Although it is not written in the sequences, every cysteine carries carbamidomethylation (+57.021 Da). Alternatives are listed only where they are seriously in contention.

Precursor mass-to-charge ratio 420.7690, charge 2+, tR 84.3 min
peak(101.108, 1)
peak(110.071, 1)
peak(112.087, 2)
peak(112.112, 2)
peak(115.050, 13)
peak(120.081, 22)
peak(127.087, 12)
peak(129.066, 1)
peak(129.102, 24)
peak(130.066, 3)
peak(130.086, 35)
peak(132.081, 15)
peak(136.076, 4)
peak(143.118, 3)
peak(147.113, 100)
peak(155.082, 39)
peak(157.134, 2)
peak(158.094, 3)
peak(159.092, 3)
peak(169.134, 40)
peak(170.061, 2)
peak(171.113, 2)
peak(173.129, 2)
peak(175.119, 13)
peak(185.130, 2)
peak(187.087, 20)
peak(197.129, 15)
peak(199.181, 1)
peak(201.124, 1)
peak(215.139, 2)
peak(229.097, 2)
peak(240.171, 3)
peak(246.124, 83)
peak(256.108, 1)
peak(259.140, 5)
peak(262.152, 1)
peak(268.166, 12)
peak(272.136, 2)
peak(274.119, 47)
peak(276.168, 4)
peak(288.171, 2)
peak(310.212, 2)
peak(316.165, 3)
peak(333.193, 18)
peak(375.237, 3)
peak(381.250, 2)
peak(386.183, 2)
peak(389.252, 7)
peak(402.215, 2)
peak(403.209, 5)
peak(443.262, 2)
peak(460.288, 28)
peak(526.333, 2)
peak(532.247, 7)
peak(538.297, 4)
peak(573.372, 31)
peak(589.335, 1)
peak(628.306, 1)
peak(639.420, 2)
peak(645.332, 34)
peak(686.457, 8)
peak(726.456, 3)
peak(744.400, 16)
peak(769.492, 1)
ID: [+26.0157]-AGLLALTR (prob. 0.80)
Ions assigned: 175.119 -> y1, 276.168 -> y2, 389.252 -> y3, 460.288 -> y4, 573.372 -> y5, 686.457 -> y6, 155.082 -> b2, 268.166 -> b3, 381.250 -> b4, 158.094 -> y1-NH3, 259.140 -> y2-NH3, 443.262 -> y4-NH3, 726.456 -> y7-NH3, 127.087 -> a2, 240.171 -> a3, 112.087 -> imm R-NH3

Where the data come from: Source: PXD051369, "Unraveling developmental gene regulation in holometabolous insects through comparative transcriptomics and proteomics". Sample from Bombyx mori. Recorded for this sample: material: whole animal; time: egg, freshly laid (white); stage: egg. The proteins were cleaved with trypsin. Spectra were recorded on Orbitrap Exploris 480 using HCD fragmentation.